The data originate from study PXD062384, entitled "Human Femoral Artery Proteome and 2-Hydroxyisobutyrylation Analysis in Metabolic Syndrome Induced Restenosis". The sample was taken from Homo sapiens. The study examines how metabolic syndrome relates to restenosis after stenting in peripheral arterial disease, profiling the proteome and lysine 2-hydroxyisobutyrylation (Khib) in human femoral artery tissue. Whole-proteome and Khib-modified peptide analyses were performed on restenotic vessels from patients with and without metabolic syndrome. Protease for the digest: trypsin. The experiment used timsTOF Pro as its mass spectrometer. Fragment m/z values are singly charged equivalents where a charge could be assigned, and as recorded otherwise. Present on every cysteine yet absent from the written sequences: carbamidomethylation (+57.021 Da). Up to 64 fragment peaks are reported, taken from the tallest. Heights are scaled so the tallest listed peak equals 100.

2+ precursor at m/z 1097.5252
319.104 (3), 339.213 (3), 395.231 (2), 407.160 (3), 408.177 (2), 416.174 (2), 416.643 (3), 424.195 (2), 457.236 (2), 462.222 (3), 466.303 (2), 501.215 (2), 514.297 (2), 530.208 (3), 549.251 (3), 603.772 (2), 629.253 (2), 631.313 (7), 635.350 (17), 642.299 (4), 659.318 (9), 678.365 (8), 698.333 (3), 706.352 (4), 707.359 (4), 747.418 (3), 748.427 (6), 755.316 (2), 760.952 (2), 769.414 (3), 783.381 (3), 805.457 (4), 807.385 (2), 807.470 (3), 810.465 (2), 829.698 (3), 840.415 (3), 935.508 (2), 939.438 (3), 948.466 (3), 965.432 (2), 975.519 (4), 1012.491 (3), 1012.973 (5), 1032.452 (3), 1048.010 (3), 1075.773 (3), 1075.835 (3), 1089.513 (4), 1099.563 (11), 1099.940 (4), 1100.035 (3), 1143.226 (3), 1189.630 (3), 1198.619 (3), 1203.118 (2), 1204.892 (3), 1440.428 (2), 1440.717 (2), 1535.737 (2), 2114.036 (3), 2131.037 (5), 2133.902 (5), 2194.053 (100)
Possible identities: {"GIGM[Oxidation]GNIGPAGMGMEGIGFGINK": "tentative, 60%"}
Precursor neutral mass: 2193.036 Da
Marked peaks:
- 2194.053: parent
- 635.350: y6
- 659.318: b7
- 748.427: y7
- 642.299: b7-NH3
- 805.457: y8
- 698.333: b8-H2O
- 1535.737: y16